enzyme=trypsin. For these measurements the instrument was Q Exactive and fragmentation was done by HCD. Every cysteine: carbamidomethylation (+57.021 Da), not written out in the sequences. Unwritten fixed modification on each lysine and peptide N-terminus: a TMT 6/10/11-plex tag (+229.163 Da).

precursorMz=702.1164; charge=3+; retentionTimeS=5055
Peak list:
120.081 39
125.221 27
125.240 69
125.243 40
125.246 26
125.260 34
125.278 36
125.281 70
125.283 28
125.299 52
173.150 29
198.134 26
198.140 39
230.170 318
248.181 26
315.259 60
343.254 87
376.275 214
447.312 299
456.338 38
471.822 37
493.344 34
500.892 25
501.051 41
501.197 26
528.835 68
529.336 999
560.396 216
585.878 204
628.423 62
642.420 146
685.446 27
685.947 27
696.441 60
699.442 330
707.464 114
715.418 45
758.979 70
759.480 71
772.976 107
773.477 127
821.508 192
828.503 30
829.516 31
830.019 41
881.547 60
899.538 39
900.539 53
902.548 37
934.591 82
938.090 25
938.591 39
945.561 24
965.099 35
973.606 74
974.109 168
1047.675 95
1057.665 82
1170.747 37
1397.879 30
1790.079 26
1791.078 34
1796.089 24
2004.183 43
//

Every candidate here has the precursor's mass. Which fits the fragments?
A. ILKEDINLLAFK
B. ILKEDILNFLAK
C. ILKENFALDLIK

B, namely ILKEDILNFLAK. Matching b and y ions: 14 for A, 20 for B and 6 for C.

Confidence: secure
Ion assignments: 529.34: b5++ | 699.44: b8++ | 230.17: cleaved tag | 447.31: y2 | 560.40: y3 | 376.28: y1 | 585.88: b6++ | 821.51: y5 | 642.42: b7++ | 773.48: b9++ M+1 | 707.46: y4 | 772.98: b9++ | 1047.68: y7 | 343.25: b1 | 1057.67: b5 | 934.59: y6 | 315.26: a1 | 696.44: prec-NH3+++ | 881.55: y11++ | 715.42: internal LKED | 830.02: b10++ M+1 | 120.08: imm F | 456.34: b2 | 471.82: b4++ | 1170.75: b6 | 829.52: b10++ | 1397.88: b8